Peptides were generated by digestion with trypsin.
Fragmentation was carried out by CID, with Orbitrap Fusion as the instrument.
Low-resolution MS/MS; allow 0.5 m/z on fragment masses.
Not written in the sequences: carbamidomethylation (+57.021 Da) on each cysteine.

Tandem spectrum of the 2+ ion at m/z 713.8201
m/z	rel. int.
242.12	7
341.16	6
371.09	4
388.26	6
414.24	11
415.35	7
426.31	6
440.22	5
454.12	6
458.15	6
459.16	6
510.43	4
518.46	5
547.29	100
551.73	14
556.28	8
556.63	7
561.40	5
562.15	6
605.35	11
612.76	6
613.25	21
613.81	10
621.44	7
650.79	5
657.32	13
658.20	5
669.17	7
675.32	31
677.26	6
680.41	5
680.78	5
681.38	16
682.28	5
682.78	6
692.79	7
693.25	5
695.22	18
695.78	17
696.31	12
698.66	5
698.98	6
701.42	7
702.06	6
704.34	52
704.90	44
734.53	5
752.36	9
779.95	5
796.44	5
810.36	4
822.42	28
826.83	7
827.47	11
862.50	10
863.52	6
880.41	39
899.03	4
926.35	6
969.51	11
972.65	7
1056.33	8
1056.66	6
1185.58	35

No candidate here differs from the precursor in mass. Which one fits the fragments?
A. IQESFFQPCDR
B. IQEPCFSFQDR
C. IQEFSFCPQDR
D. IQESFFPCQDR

Choice A (IQESFFQPCDR). Matched b and y fragment ions: 13 for A, 6 for B, 10 for C and 11 for D.

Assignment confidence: 99%
Assigned peaks:
242.12  b2
371.09  b3
440.22  b4-H2O
458.15  b4
547.29  y4
605.35  b5
657.32  y5-H2O or y10^2+
675.32  y5
704.34  prec-H2O^2+
734.53  b6-H2O
752.36  b6
822.42  y6
862.50  b7-H2O
880.41  b7
969.51  y7
1056.33  y8
1185.58  y9